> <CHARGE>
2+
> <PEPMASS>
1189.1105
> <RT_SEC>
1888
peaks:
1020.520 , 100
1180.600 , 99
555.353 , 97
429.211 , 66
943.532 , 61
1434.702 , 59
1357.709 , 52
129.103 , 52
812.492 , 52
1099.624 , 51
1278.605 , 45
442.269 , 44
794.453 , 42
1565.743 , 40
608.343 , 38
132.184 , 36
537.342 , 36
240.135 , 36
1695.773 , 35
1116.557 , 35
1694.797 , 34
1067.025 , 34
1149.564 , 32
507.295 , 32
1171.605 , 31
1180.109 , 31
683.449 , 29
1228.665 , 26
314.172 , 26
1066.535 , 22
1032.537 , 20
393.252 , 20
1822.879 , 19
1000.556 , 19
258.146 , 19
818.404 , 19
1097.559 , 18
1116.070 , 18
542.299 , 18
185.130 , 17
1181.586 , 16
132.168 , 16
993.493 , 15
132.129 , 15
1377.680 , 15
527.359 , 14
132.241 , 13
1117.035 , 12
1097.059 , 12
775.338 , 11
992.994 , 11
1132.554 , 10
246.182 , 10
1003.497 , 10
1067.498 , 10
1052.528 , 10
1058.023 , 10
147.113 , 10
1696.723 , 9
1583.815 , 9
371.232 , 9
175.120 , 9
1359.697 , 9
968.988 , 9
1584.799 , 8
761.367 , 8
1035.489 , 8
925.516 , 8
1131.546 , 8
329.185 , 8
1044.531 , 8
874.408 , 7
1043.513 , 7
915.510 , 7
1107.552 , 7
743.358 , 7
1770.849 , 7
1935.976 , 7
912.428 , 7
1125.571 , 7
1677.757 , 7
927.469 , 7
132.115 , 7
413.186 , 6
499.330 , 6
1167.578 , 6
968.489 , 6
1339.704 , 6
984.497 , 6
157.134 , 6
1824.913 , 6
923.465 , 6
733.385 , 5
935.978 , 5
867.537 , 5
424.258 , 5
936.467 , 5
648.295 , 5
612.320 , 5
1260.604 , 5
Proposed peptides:
1. LAEKLKEMGVEEPEWTNFVK (99%)
Modifications: none; Chemical formula: C108H169N25O33S; Theoretical neutral mass: 2376.2035 Da; Mass error: +1.2 ppm; Explained intensity: 72%; Bond coverage: 18 of 19; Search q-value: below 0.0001; From protein: Small ribosomal subunit protein eS19 (rps19e, Q6M0W2); Residues: 16-35; Species: Methanococcus maripaludis; Measured neutral mass: 2376.206 Da; Residues whose order the peaks leave open: L1-A2
Ions assigned: y8 1020.520; p-NH3++ 1180.600; b5 555.353; b8 943.532; y12 1434.702; b12 1357.709; y1-H2O 129.103; b7 812.492; b10 1099.624; y10 1278.605; b4 442.269; y13 1565.743; y5 608.343; b5-H2O 537.342; EK-H2O internal 240.135; y14 1694.797; y9 1149.564; y4 507.295; p-H2O++ 1180.109; b6 683.449; b11 1228.665; b3 314.172; b18++ 1066.535; y17++ 1032.537; y3 393.252; y15 1822.879; b9 1000.556; EK internal 258.146; y18++ isotope 1097.559; b19++ 1116.070; b2 185.130; b17++ isotope 993.493; y11 1377.680; a5 527.359; y18++ 1097.059; b17++ 992.994; y9-H2O isotope 1132.554; y2 246.182; y8-NH3 1003.497; b18-NH3++ 1058.023; y1 147.113; b14 1583.815; EKL internal 371.232; y16++ isotope 968.988; b8-H2O 925.516; y9-H2O 1131.546; AEK internal 329.185; b19-NH3++ 1107.552; y16 1935.976; y14-NH3 1677.757; b16-NH3++ 927.469; PEW internal 413.186; EKLK internal 499.330; y16++ 968.489; b12-H2O 1339.704; a2 157.134; y7 923.465; b16++ 935.978; b4-H2O 424.258; y10-H2O 1260.604

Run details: Species listed for the study: Nitratidesulfovibrio vulgaris str. Hildenborough and Methanococcus maripaludis S2. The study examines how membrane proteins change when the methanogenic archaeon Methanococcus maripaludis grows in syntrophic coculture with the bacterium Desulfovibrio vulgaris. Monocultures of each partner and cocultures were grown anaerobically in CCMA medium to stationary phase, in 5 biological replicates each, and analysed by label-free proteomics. Sample conditions: material: whole cells; medium: CCMA medium, anaerobic, 37 °C; time: stationary phase. Digest: trypsin. MS instrument: Orbitrap Exploris 480 | fragmentation: HCD.